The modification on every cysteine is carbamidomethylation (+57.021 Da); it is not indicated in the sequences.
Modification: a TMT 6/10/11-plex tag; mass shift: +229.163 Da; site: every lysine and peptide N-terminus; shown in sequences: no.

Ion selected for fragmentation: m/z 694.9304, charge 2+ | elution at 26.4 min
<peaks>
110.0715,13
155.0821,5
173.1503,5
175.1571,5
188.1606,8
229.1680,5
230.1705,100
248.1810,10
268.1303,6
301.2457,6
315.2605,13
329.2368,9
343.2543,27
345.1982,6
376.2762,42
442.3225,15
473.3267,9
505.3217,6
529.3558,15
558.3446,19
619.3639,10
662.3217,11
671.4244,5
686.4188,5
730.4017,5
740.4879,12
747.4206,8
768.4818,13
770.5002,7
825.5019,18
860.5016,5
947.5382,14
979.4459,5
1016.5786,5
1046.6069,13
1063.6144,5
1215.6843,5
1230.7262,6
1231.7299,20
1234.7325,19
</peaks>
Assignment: LVSIQNEK [99%]
Precursor mass error: +1.6 ppm
Matched intensity: 55%
Bonds covered: 7 of 7
Taxon: Homo sapiens
Measured neutral mass: 1387.846 Da
Residues the ladder does not order: none
What each peak is:
230.1705 intact tag
376.2762 y1
343.2543 b1
442.3225 b2
529.3558 b3
947.5382 y6
315.2605 a1
1046.6069 y7
619.3639 y3
747.4206 y4
770.5002 b5
505.3217 y2
860.5016 y5
730.4017 y4-17
686.4188 precursor-17^2

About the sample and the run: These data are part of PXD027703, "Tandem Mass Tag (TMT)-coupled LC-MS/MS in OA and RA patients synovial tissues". This sample is of Homo sapiens origin. Conditions of this sample: run type: fraction series; material: synovial tissue; mixed groups: rheumatoid arthritis pools and osteoarthritis pools; extract: high pH reversed-phase peptide fraction. Protease used: trypsin. Spectra from Q Exactive, fragmentation method HCD.